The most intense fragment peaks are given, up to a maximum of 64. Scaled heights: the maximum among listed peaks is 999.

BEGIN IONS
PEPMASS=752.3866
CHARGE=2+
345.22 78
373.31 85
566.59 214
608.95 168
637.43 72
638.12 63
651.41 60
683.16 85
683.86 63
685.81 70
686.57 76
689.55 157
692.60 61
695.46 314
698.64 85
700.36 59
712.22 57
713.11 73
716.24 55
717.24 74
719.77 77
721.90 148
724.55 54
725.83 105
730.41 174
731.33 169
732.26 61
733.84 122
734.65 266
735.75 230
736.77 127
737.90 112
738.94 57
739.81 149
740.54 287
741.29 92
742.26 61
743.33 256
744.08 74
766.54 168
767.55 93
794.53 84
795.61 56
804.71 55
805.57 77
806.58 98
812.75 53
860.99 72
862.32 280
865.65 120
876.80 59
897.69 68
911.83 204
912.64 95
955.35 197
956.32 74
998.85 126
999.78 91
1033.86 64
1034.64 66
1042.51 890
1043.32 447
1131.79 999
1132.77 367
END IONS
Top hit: TTGIPSAAISVEDSR (prob. 0.99)
Modified residues: none | Elemental formula: C62H106N18O25 | Calculated monoisotopic mass: 1502.7577 Da | Share of listed intensity explained: 24% | Backbone bonds with an ion: 4 of 14 | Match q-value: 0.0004 | Precursor neutral mass: 1502.759 Da
Assigned peaks:
a4 345.22
b4 373.31
y11^2 566.59
y13^2 651.41
precursor-H2O^2 743.33
b9-H2O 794.53
y7 805.57
y10 1034.64
y11 1131.79
y11+i 1132.77

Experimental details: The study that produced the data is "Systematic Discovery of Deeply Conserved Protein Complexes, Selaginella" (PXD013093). Sample origin: Selaginella moellendorffii. Experimental condition: run type: fraction series; material: green tissue; extract: native protein extract, size exclusion chromatography; fraction: SEC fraction 26. Proteins were proteolysed with trypsin. MS instrument: Orbitrap Fusion Lumos. Fragment masses are of low resolution, good to about 0.5 m/z.